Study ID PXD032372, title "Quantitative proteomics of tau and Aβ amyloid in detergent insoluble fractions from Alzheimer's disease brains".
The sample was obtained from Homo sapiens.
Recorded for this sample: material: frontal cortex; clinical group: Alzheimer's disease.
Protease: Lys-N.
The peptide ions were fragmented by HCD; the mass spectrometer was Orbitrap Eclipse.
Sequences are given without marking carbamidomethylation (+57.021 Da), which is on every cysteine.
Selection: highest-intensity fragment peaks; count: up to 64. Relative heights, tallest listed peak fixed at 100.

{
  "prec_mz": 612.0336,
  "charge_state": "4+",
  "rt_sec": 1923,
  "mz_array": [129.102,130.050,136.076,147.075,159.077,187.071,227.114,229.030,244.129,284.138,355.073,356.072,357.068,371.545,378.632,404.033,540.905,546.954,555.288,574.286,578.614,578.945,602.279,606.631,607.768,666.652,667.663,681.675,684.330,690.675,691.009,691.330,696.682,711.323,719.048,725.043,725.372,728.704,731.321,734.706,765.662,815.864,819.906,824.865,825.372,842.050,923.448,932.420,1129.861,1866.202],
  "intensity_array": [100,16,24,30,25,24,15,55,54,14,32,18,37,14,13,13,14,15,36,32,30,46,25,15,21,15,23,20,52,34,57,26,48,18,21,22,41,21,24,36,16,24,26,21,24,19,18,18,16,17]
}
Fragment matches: 227.114: y2+ +HA | 555.288: y5+ +LQS | 684.330: y6+ +E | 602.279: b6+ | 731.321: b7+ +E | 824.865: b15++ | 815.864: b15-H2O++ | 574.286: a6+ | 825.372: b15++ isotope
Proposed peptides:
#1 KGEGTEEAECKKDDALELQSHA | 0.90
Formula: C99H161N29O41S
Backbone bonds with an ion: 6 of 21
Source protein: A-kinase anchor protein 12 (AKAP12, Q02952)
Taxon: Homo sapiens
Measured neutral mass: 2444.105 Da
Order not fixed by the main ion series: K1-E6, A8-A15, L18-S20, H21-A22